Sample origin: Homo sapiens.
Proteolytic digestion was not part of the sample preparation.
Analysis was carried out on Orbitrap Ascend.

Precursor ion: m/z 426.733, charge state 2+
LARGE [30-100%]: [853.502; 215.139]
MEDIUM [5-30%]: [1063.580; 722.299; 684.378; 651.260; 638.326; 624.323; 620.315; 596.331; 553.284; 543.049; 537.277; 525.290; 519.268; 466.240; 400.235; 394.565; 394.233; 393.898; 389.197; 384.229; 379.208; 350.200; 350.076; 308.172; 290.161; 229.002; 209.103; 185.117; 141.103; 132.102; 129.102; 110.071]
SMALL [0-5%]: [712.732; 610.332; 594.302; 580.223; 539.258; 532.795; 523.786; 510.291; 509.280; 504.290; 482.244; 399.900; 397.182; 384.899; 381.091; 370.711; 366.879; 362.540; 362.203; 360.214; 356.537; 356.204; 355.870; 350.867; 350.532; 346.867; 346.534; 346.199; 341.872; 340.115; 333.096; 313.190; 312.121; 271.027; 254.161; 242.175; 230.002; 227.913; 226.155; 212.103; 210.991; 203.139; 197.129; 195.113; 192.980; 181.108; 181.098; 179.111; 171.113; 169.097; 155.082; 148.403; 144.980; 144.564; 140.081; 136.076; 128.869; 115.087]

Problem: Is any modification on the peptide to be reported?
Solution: Negative.

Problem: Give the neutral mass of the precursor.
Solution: The value is 851.451 Da, the product of (m/z − 1.00728) and 2.

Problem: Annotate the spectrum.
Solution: 215.139 y2 +PV | 209.103 b2 +HA | 308.172 b3 +V | 379.208 b4 +A | 466.240 b5 +S | 537.277 b6 +A | 638.326 b7 +T | 197.129 y2-H2O | 290.161 b3-H2O | 519.268 b6-H2O | 620.315 b7-H2O | 181.108 a2 | 509.280 a6 | 610.332 a7 | 110.071 imm H

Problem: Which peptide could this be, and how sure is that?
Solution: HAVASATPV (99%)